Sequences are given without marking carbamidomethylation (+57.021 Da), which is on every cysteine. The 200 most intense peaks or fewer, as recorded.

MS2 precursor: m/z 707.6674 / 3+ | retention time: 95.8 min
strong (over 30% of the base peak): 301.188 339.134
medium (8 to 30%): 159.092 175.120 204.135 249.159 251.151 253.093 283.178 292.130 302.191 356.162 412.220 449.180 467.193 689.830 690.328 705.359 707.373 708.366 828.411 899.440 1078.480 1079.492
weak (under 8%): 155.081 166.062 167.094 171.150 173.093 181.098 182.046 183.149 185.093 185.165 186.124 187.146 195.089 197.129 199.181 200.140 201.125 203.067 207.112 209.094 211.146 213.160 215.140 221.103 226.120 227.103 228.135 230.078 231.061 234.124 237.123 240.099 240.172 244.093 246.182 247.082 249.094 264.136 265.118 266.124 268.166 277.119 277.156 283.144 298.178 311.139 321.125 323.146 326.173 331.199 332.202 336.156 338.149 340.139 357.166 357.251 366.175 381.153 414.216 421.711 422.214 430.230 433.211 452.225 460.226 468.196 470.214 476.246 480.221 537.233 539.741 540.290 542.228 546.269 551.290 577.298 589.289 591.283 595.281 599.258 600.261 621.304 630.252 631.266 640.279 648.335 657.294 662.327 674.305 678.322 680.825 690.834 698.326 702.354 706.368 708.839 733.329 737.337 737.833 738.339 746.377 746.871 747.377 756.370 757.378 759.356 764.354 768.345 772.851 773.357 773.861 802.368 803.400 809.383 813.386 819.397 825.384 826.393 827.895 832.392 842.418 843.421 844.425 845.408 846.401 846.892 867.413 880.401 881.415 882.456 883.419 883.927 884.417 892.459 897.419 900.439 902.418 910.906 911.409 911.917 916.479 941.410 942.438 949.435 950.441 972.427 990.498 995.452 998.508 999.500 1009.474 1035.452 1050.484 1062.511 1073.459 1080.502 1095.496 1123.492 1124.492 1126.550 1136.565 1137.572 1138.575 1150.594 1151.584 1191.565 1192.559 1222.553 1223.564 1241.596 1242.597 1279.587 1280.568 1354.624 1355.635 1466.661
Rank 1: (fo)-FYQYIHDQVGHGAFEPGK
How sure: 0.75
Observed mass: 2119.980 Da
Ion assignments:
internal PG: 155.081
internal GH-CO: 167.094
y2-H2O: 186.124
internal GH: 195.089
internal QV-CO: 200.140
y2: 204.135
internal EP-H2O: 209.094
internal EP: 227.103
internal QV: 228.135
internal DQ: 244.093
internal YI-CO: 249.159
internal IH: 251.151
internal HD: 253.093
internal YQ-CO: 264.136
internal HGA: 266.124
internal FE: 277.119
internal YI: 277.156
y3-H2O: 283.178
internal YQ: 292.130
y3: 301.188
y3 iso1: 302.191
a2: 311.139
b2-H2O: 321.125
internal GHGA: 323.146
b2: 339.134
b2 iso1: 340.139
internal IHD: 366.175
internal HDQ: 381.153
y4-H2O: 412.220
internal YIH: 414.216
y8 2+: 421.711
internal QVGH: 422.214
y4: 430.230
b3-H2O: 449.180
b3: 467.193
b3 iso1: 468.196
internal HDQV: 480.221
y5: 577.298
y12 2+: 621.304
b4: 630.252
y6: 648.335
y13-H2O 2+: 680.825
y13 2+: 689.830
y13 2+ iso1: 690.328
y13 2+ iso2: 690.834
y7: 705.359
y7 iso1: 706.368
b12 2+: 737.337
b12 2+ iso1: 737.833
b12 2+ iso2: 738.339
y14 2+: 746.377
b13 2+: 772.851
b13 2+ iso1: 773.357
b13 2+ iso2: 773.861
y15-NH3 2+: 819.397
y8-NH3: 825.384
y8-NH3 iso1: 826.393
y15 2+: 827.895
y8: 842.418
y8 iso1: 843.421
y8 iso2: 844.425
b6: 880.401
y16-NH3 2+: 883.419
y16-NH3 2+ iso1: 883.927
y9: 899.440
y9 iso1: 900.439
b15 2+: 910.906
b15 2+ iso1: 911.409
b15 2+ iso2: 911.917
y10: 998.508
a8: 1095.496
b8: 1123.492
b8 iso1: 1124.492
b9: 1222.553
b9 iso1: 1223.564
y12: 1241.596
y12 iso1: 1242.597
b10: 1279.587

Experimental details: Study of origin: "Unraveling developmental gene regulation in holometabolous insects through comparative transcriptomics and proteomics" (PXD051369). The sample is from Bombyx mori. Sample conditions: material: whole animal; time: egg, freshly laid (white); stage: egg. Proteolysis was carried out with trypsin. Mass spectrometer: Orbitrap Exploris 480. Fragmentation method: HCD.